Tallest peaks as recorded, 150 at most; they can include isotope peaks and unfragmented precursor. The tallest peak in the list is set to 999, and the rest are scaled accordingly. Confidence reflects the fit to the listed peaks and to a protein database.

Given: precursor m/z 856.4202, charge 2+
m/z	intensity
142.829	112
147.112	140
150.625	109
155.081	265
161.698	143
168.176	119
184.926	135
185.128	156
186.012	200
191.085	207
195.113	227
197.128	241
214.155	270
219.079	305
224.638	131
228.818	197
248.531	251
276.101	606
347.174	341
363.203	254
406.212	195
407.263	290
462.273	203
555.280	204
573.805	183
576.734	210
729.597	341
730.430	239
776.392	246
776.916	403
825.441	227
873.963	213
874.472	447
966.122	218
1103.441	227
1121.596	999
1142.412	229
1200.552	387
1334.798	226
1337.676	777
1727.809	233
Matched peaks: y1 at 147.112 | y3 at 407.263 | y9 at 1121.596 | y11 at 1337.676 | b2 at 219.079 | b3 at 276.101 | a2 at 191.085
Ranking:
#1 SMGVSEATVQEWFLK, 0.90
Chemical formula: C77H118N18O24S | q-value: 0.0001 | Precursor neutral mass: 1710.826 Da | Order not fixed by the main ion series: S1-M2, S5-E6, A7-W12, F13-L14

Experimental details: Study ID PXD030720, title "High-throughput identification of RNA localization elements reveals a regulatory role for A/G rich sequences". Material from Mus musculus was analysed. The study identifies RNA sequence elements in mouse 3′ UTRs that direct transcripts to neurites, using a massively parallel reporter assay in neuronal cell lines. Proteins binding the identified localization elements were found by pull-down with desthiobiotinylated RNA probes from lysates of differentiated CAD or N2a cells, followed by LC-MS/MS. Enzyme: trypsin. The mass spectrometer used for acquisition was Q Exactive HF. Where isotope peaks gave a fragment's charge, it was converted to its singly charged m/z.